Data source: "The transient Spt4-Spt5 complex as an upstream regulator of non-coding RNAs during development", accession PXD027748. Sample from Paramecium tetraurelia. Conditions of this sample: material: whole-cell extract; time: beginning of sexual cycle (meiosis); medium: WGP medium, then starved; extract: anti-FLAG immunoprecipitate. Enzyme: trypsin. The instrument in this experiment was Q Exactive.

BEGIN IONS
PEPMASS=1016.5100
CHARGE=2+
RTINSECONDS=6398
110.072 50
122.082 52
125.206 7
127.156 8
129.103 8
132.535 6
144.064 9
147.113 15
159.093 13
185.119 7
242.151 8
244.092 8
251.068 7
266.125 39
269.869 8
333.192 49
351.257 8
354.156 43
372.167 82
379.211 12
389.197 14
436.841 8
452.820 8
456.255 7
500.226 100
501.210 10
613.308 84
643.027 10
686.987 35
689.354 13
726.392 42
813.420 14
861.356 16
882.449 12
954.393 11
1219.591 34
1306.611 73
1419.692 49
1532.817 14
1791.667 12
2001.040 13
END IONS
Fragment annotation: 110.072 Imm-H, 129.103 y1-18, 147.113 y1, 159.093 Imm-W, 242.151 int QL, 244.092 int NE, 266.125 int HQ, 333.192 y2, 354.156 b3-18, 372.167 b3, 379.211 int HQL, 500.226 b4, 613.308 b5, 689.354 y5, 726.392 b6, 813.420 b7, 882.449 b8-18, 1219.591 y10, 1306.611 y11, 1419.692 y12, 1532.817 y13
Candidates:
1) SFHQLLSSTNDLNEIWK, probability 99%
Modified residues: none | Formula: C91H138N24O29 | Calculated monoisotopic mass: 2031.0062 Da | Precursor error: -0.3 ppm | Intensity explained: 75% | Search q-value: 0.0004